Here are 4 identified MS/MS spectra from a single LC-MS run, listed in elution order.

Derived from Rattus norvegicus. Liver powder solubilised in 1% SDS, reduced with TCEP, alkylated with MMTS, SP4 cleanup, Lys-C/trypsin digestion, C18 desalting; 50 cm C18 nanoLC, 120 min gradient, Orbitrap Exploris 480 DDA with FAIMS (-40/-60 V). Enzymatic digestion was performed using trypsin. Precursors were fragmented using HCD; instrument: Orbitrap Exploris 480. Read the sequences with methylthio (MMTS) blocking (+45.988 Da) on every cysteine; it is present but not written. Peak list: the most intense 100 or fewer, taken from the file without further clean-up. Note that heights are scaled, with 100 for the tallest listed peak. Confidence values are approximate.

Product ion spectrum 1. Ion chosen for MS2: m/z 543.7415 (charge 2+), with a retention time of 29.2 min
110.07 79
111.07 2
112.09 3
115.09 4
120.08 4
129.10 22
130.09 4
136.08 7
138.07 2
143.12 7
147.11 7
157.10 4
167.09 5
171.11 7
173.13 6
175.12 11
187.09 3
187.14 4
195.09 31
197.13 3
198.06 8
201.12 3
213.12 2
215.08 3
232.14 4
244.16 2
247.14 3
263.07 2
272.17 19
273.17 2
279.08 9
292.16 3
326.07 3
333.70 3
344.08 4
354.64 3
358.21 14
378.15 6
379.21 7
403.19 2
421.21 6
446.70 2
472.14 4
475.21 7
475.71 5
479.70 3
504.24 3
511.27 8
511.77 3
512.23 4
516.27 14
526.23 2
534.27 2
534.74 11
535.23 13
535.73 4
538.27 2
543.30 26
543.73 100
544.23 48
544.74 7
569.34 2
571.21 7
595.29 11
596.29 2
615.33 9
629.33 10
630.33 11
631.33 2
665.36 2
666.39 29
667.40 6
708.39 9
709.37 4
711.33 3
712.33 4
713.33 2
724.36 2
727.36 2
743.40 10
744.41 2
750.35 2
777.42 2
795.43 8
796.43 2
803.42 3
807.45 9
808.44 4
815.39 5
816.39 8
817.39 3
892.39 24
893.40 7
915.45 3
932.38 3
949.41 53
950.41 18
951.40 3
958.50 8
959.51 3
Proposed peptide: HGCQVHFGR
Confidence: almost certain
Other candidates: n/a
Annotation:
* 543.73 = parent++
* 110.07 = imm. H
* 949.41 = y8+
* 195.09 = b2+
* 892.39 = y7+
* 950.41 = y8+ isotope
* 516.27 = y4+
* 535.23 = parent-NH3++
* 175.12 = y1+
* 534.74 = parent-H2O++
* 743.40 = y6+
* 615.33 = y5+
* 475.21 = y8++
* 379.21 = y3+
* 893.40 = y7+ isotope
* 571.21 = b5+
* 167.09 = a2+
* 472.14 = b4+
* 535.73 = parent-NH3++ isotope
* 344.08 = b3+
* 232.14 = y2+
* 120.08 = imm. F
* 326.07 = b3-H2O+
* 932.38 = y8-NH3+
* 112.09 = imm. R-NH3
* 354.64 = b6++
* 111.07 = imm. H isotope
* 744.41 = y6+ isotope
* 446.70 = y7++

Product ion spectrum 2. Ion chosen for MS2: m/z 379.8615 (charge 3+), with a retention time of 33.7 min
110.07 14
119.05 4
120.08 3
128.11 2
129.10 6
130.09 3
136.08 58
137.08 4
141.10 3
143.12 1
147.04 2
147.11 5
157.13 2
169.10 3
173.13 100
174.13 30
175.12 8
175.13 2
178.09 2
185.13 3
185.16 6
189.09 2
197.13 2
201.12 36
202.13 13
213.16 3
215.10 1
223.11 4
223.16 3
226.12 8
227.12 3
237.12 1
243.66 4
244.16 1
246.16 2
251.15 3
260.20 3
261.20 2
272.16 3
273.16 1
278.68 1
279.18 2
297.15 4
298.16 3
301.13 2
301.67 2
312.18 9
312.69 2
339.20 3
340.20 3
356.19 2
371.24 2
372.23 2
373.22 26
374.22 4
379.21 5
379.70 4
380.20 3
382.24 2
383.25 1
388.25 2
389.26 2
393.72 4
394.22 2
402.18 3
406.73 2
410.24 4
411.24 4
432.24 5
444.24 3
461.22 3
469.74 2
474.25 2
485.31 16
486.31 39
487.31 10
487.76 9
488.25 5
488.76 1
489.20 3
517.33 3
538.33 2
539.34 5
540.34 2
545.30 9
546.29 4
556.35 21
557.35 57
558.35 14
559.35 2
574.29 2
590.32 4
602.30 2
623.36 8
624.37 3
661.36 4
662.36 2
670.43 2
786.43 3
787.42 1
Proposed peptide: YSTYHIPTR
Confidence: almost certain
Other candidates: n/a
Annotation:
* 136.08 = imm. Y
* 486.31 = y4+
* 373.22 = y3+
* 110.07 = imm. H
* 487.31 = y4+ isotope
* 312.18 = y5++
* 487.76 = y8++
* 175.12 = y1+
* 623.36 = y5+
* 223.11 = a2+
* 393.72 = y6++
* 374.22 = y3+ isotope
* 137.08 = imm. Y isotope
* 243.66 = y4++
* 786.43 = y6+
* 444.24 = y7++
* 402.18 = int. TYH
* 624.37 = y5+ isotope
* 356.19 = y3-NH3+
* 394.22 = y6++ isotope
* 312.69 = y5++ isotope
* 244.16 = y4++ isotope

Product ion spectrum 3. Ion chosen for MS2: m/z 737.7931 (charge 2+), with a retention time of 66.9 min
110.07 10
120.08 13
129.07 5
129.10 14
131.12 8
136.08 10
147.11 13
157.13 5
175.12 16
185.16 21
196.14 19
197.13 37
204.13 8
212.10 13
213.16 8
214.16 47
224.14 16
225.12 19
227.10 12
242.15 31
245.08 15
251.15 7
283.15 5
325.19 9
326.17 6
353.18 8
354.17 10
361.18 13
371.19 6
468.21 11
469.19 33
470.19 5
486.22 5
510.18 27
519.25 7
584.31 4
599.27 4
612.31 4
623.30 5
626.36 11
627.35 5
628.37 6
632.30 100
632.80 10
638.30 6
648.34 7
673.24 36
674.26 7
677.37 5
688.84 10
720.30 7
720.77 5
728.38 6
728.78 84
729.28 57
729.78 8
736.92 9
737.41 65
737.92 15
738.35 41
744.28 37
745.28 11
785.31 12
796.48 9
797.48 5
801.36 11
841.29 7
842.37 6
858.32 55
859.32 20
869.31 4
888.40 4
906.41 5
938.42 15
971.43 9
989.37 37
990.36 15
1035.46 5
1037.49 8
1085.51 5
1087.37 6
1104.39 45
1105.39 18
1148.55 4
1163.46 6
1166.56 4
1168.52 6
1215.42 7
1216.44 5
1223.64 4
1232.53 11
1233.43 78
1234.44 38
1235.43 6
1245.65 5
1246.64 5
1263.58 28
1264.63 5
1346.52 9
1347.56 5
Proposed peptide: QLEDMNAYCGER
Confidence: almost certain
Other candidates: n/a
Annotation:
* 728.78 = parent-H2O++
* 1233.43 = y10+
* 729.28 = parent-H2O++ isotope
* 858.32 = y7+
* 214.16 = a2+
* 1104.39 = y9+
* 1234.44 = y10+ isotope
* 744.28 = y6+
* 989.37 = y8+
* 673.24 = y5+
* 469.19 = b4-NH3+
* 242.15 = b2+
* 510.18 = y4+
* 859.32 = y7+ isotope
* 225.12 = b2-NH3+
* 1105.39 = y9+ isotope
* 175.12 = y1+
* 224.14 = b2-H2O+
* 245.08 = int. ED
* 990.36 = y8+ isotope
* 361.18 = y3+
* 785.31 = b7-NH3+
* 468.21 = b4-H2O+
* 745.28 = y6+ isotope
* 136.08 = imm. Y
* 354.17 = b3-NH3+
* 1346.52 = y11+
* 353.18 = b3-H2O+
* 1215.42 = y10-H2O+
* 841.29 = y7-NH3+
* 1235.43 = y10+ 2nd isotope
* 371.19 = b3+
* 1087.37 = y9-NH3+
* 470.19 = b4-NH3+ isotope
* 486.22 = b4+

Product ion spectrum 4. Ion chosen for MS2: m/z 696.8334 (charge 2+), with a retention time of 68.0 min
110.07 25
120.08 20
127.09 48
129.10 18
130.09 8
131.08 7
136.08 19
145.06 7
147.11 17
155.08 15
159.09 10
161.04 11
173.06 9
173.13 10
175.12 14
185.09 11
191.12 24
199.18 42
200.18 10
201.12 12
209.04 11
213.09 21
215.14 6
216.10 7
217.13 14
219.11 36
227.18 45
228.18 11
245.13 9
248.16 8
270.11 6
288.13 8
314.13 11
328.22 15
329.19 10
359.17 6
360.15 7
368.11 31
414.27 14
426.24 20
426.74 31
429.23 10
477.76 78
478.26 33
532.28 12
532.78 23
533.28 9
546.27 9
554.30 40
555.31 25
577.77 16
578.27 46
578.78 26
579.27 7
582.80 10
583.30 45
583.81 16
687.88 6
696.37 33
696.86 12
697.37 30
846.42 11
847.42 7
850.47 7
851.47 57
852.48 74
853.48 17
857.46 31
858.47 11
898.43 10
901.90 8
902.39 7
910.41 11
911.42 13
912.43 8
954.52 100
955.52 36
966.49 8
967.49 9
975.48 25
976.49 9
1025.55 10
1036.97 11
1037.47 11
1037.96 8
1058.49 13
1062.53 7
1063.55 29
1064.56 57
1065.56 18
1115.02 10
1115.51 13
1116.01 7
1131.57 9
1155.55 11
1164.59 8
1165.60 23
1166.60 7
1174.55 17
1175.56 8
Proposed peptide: AFCAPPAYLTHR
Confidence: highly likely
Other candidates: n/a
Annotation:
* 954.52 = y8+
* 477.76 = y8++
* 219.11 = b2+
* 955.52 = y8+ isotope
* 478.26 = y8++ isotope
* 857.46 = y7+
* 368.11 = b3+
* 110.07 = imm. H
* 191.12 = a2+
* 120.08 = imm. F
* 136.08 = imm. Y
* 1174.55 = y10+
* 175.12 = y1+
* 858.47 = y7+ isotope
* 429.23 = y7++
* 1025.55 = y9+
* 1175.56 = y10+ isotope
Likely co-fragmented peptide: LITPDPSLPQPGR (2+), giving b2+ 227.18, b3+ 328.22, y5+ 554.30, y8+ 851.47, y10+ 1063.55